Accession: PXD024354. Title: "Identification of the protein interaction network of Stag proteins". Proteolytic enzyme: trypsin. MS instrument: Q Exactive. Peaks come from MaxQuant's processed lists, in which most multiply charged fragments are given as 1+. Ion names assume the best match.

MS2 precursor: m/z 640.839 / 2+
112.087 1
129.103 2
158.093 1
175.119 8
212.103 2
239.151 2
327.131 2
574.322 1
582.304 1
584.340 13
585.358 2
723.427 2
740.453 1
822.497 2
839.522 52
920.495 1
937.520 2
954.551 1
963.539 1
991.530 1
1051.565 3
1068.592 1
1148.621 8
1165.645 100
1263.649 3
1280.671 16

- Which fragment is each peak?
  112.087 -> immonium R-NH3 | 158.093 -> y1-NH3 | 175.119 -> y1 | 212.103 -> internal PN | 327.131 -> b3 | 574.322 -> y10-H2O 2+ | 582.304 -> internal PNDVR | 723.427 -> y6-NH3 | 740.453 -> y6 | 822.497 -> y7-NH3 | 839.522 -> y7 | 937.520 -> y8-NH3 | 954.551 -> y8 | 1051.565 -> y9-NH3 | 1068.592 -> y9 | 1148.621 -> y10-NH3 | 1165.645 -> y10 | 1280.671 -> prec

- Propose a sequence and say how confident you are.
  DPNDVRPIQAR (prob. 99%)

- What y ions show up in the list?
  y1, y6, y7, y8, y9 and y10.

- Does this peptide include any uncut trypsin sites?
  No missed sites.

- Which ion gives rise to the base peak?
  m/z 1165.645 is identified as y10, representing the last 10 residues (PNDVRPIQAR), charge 1+.